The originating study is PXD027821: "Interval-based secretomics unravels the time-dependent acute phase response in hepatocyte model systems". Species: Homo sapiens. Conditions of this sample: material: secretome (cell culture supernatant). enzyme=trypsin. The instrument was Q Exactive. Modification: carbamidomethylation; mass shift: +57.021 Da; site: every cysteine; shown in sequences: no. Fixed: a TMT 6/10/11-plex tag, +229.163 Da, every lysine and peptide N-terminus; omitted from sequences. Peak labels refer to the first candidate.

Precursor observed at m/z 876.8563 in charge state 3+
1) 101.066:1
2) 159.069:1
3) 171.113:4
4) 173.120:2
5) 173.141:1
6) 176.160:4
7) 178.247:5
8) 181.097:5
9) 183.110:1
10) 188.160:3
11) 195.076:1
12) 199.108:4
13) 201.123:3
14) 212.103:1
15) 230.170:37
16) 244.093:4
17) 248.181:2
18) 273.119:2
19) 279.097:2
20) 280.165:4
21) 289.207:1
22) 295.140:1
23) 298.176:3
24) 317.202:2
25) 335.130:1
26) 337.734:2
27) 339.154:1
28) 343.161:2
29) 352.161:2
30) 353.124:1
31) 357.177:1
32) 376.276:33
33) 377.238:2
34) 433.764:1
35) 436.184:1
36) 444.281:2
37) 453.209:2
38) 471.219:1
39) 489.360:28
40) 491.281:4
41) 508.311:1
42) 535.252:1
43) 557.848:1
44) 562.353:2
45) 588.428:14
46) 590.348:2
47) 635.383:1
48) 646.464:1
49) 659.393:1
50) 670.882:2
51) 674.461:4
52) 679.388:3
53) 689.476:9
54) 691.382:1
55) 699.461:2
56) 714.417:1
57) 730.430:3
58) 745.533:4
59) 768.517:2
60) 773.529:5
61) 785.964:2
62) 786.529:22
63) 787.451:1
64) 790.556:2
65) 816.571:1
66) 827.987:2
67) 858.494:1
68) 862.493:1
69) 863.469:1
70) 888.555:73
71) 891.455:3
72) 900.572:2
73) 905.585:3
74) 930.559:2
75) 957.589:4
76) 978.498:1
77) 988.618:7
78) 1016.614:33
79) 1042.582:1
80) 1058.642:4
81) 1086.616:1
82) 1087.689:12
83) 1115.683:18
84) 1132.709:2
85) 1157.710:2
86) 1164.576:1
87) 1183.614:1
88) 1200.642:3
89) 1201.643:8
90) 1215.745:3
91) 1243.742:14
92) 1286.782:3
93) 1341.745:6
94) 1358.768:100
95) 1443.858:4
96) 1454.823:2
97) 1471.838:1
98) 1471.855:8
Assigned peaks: {"internal-PT-CO": 171.113, "internal-PT-H2O": 181.097, "internal-PT": 199.108, "internal-VT": 201.123, "internal-NP": 212.103, "whole tag": 230.170, "internal-DQ": 244.093, "internal-TGN": 273.119, "internal-PTV-H2O": 280.165, "a1": 289.207, "internal-PTV": 298.176, "b1": 317.202, "b2(2+)": 337.734, "internal-VDQ": 343.161, "internal-QDI": 357.177, "y1": 376.276, "internal-DQVQ": 471.219, "y2": 489.360, "y3": 588.428, "a2": 646.464, "b8-H2O(2+)": 670.882, "b2": 674.461, "y4": 689.476, "a3": 745.533, "y5-H2O": 768.517, "b3": 773.529, "b10(2+)": 785.964, "y5": 786.529, "y14-NH3(2+)": 862.493, "b4": 888.555, "y6": 900.572, "y7": 957.589, "a5": 988.618, "b5": 1016.614, "y8": 1058.642, "a6": 1087.689, "b6": 1115.683, "y9": 1157.710, "a7": 1215.745, "b7": 1243.742, "b8-NH3": 1341.745, "b8": 1358.768, "a9": 1443.858, "b9-NH3": 1454.823, "b9": 1471.855}
Top candidate: SKVDQVQDIVTGNPTVIK
Confidence: 99%
Mods: only the fixed ones | Elemental formula: C108[13C]12H205N26[15N]3O35 | Calculated mass: 2627.5467 Da | Error: +0.2 ppm | Share of listed intensity explained: 83% | Bonds covered: 17 of 17 | Order taken from the database: none